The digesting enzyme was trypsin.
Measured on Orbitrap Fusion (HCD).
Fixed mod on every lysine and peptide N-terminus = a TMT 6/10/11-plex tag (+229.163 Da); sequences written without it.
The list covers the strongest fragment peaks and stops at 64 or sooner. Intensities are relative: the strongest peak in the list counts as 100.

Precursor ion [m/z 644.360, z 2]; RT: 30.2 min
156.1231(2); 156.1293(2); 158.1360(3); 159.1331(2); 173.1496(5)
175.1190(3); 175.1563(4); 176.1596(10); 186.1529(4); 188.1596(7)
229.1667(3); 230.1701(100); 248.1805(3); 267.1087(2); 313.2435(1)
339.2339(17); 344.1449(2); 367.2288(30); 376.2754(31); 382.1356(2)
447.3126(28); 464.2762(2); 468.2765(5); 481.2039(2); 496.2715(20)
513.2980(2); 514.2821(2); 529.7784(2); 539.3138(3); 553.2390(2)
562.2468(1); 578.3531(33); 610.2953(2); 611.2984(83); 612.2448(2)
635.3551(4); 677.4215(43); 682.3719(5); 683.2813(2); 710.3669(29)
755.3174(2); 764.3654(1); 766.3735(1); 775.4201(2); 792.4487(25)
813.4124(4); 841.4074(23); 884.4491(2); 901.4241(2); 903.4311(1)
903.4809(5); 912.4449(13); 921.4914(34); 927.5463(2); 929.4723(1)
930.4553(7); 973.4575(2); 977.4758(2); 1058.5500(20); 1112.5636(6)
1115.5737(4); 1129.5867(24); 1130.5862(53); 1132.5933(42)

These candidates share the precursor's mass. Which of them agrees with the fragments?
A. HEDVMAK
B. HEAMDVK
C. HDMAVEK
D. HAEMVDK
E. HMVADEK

Answer: A

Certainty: 99%
Explained peaks: 376.2754 [y1], 447.3126 [y2], 578.3531 [y3], 677.4215 [y4], 792.4487 [y5], 921.4914 [y6], 367.2288 [b1], 496.2715 [b2], 611.2984 [b3], 710.3669 [b4], 841.4074 [b5], 912.4449 [b6], 775.4201 [y5-17], 903.4809 [y6-18], 339.2339 [a1], 468.2765 [a2], 682.3719 [a4], 813.4124 [a5], 884.4491 [a6], 635.3551 [precursor-18^2+], 344.1449 [int(EDV)], 230.1701 [intact tag]